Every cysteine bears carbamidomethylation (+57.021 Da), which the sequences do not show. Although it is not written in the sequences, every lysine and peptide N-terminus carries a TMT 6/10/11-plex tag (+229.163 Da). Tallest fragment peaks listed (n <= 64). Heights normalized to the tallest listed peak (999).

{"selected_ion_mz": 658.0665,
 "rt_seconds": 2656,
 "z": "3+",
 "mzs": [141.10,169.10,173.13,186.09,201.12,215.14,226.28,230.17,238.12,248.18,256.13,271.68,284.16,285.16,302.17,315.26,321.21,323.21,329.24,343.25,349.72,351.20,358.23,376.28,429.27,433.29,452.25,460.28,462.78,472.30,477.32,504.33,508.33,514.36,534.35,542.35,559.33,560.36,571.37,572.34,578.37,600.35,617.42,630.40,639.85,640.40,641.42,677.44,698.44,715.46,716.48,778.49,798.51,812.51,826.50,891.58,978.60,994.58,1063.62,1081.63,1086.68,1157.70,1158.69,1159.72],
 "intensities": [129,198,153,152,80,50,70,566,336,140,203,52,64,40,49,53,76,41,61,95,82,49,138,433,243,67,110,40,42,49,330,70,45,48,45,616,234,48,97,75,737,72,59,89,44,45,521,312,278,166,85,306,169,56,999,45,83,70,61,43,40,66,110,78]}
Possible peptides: {"QALVGQPASLTVTTK": "99%"}
Modified residues: only the fixed ones
Molecular formula: C82[13C]8H156N20[15N]2O26
Error: +0.3 ppm
Bond coverage: 12 of 14
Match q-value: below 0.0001
Source protein: Tripartite motif-containing protein 3 (TRIM3, O75382)
Residues the ladder does not order: P7-A8, S9-L10
Assigned peaks: 141.10 -> internal PA-CO; 169.10 -> internal PA; 173.13 -> internal SL-CO; 186.09 -> internal GQ; 201.12 -> internal SL; 215.14 -> internal LT; 230.17 -> intact tag; 238.12 -> internal PAS-H2O; 256.13 -> internal PAS; 284.16 -> internal SLT-H2O; 302.17 -> internal SLT; 358.23 -> b1; 376.28 -> y1; 429.27 -> b2; 477.32 -> y2; 514.36 -> a3; 542.35 -> b3; 560.36 -> y3-H2O; 578.37 -> y3; 641.42 -> b4; 677.44 -> y4; 698.44 -> b5; 778.49 -> y5; 798.51 -> a6; 826.50 -> b6; 978.60 -> y7; 994.58 -> b8

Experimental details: Sample organism: Homo sapiens. Digestion: trypsin. Fragmentation was carried out by HCD, with Orbitrap Fusion as the instrument.